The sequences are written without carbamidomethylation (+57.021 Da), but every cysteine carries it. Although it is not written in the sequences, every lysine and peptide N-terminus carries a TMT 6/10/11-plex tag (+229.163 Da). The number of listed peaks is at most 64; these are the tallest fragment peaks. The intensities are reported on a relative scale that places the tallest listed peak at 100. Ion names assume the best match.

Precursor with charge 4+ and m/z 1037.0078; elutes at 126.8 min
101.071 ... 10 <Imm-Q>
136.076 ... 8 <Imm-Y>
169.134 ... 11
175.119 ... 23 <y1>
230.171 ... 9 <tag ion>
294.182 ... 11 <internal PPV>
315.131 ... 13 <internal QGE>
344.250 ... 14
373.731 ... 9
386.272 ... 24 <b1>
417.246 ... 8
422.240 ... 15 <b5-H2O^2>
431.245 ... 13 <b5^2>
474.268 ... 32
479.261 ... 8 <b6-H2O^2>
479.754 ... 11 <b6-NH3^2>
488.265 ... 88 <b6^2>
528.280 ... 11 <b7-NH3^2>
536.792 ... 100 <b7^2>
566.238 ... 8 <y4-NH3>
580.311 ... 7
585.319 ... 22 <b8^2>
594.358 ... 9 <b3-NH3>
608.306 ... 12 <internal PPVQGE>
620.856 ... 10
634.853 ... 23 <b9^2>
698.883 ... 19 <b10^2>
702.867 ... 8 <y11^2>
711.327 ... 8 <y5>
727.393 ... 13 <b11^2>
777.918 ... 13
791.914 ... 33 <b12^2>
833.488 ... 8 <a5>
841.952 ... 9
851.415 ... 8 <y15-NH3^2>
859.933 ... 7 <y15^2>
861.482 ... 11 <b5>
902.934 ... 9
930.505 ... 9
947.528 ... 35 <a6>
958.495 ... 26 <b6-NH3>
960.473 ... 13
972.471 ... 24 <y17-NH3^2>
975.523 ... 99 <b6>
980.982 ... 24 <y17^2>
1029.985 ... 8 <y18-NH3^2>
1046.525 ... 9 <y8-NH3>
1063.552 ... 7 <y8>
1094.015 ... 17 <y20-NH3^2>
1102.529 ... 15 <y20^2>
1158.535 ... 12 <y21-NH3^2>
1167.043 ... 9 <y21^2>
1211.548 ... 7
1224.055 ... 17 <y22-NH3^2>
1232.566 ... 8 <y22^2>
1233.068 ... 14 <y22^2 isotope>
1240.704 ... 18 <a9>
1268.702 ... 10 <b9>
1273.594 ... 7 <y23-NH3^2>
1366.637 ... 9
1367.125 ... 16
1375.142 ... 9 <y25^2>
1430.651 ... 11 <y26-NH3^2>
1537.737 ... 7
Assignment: RPQYSNPPVQGEVMEGADNQGAGEQGRPVRQNMYR (almost certain, 99%)
Chemical formula: C170[13C]4H275N56[15N]O57S2 | Monoisotopic mass: 4143.9918 Da | Precursor mass error: +2.5 ppm | Protein: Y-box-binding protein 1 (Ybx1, P62960) | Residues: 203-237 | Residues whose order the peaks leave open: P2-S5, G16-D18, N19-Q20, G21-E24, Q25-R27, P28-R30, Q31-Y34

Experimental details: Source species: Mus musculus. Recorded for this sample: strain: C3H/10T1/2; material: cell lysate; extract: 4xS1m aptamer RNA pulldown, RNase A eluate. Proteins were digested with trypsin. The instrument was LTQ Orbitrap Elite, and the fragmentation method was HCD.